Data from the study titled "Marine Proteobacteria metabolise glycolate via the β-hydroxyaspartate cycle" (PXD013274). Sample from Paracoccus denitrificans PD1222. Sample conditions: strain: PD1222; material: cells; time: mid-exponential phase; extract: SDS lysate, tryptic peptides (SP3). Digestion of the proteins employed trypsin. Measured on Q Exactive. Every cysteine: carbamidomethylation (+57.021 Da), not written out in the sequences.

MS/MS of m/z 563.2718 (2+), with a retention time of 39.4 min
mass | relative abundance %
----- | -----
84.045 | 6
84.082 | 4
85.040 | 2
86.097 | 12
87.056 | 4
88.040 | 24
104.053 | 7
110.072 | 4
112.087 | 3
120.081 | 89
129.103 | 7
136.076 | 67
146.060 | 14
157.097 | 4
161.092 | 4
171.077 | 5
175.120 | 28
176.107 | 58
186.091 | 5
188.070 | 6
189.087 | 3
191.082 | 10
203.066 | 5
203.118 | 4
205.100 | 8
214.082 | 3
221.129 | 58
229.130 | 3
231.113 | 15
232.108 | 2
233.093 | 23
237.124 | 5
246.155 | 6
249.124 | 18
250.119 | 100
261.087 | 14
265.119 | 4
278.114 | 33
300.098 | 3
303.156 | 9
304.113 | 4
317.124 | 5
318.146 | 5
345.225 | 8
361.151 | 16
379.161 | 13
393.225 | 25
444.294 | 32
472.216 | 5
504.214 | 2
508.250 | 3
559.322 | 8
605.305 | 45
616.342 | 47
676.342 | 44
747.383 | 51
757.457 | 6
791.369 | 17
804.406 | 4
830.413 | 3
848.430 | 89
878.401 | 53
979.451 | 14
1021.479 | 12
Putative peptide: NYTMGDVVAR
ID confidence: almost certain, 99%
PTMs: none | Formula: C47H76N14O16S | Error: +0.5 ppm | Backbone bonds with an ion: 8 of 9 | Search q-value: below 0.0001 | Species: Paracoccus denitrificans
Annotated peaks:
a1 87.06
D immonium 88.04
M immonium 104.05
R-NH3 immonium 112.09
Y immonium 136.08
y1 175.12
y2-NH3 229.13
int(YT-CO) 237.12
y2 246.16
a2 250.12
b2-NH3 261.09
int(YT) 265.12
b2 278.11
y3 345.23
b3-H2O 361.15
b3 379.16
y4 444.29
y5 559.32
y6 616.34
y7 747.38
y8-H2O 830.41
y8 848.43
Another precursor seems to contribute: FTSDAPDAFR (2+), giving b2 249.12, y3 393.23, y4 508.25, y5 605.31, y6 676.34, y7 791.37, y8 878.40, y9 979.45